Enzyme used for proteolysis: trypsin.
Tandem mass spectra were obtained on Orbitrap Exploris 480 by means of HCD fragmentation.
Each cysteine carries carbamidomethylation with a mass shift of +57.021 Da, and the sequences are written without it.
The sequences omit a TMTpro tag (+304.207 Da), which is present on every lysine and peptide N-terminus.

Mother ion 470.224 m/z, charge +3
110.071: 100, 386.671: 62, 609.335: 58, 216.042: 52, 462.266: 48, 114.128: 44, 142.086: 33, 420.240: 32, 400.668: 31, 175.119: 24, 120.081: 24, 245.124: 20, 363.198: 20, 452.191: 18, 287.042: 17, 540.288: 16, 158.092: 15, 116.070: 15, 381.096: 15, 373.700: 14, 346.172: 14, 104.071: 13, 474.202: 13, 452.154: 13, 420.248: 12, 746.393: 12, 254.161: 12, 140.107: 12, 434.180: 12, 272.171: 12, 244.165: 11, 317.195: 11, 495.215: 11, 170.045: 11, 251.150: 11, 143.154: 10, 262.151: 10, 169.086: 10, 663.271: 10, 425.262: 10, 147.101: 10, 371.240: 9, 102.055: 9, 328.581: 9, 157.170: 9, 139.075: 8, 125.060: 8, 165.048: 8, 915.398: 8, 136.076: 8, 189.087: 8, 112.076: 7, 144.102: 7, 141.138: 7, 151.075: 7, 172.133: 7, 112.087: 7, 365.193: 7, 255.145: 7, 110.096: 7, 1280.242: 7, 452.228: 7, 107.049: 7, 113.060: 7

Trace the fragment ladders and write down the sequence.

The precursor appears at m/z 470.224 with charge 3+; its neutral mass is 1407.650 Da.

y ladder, read from the C-terminal end, beginning with water plus a proton (19.018):
y1 175.119: +156.101 = R
y2 262.151: +87.032 = S
y3 363.198: +101.047 = T
y4 462.266: +99.068 = V
y5 609.335: +147.069 = F
y6 746.393: +137.058 = H
From the end of the y ladder to the whole peptide (MH+): 662.26 = residues not identified by this step

b-ion series, N-terminus onward, starting at 1.007 (a proton):
b1 420.240: +419.233 = D with the terminal +304.21
b2 663.271: +243.031 = Y(+79.97)

The peptide DY(+79.97)HFVTSR is the match, with a theoretical mass of 1407.651 Da.

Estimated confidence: 0.99
Ion assignments:
110.071  immonium H
112.087  immonium R-17
120.081  immonium F
136.076  immonium Y
158.092  y1-17
175.119  y1
189.087  internal TS
216.042  immonium Y(ph)
245.124  y2-17
262.151  y2
346.172  y3-17
363.198  y3
373.700  y6^2
381.096  internal Y(+79.97)H
400.668  b3^2
420.240  b1
462.266  y4
474.202  b4^2
495.215  y7^2
609.335  y5
663.271  b2
746.393  y6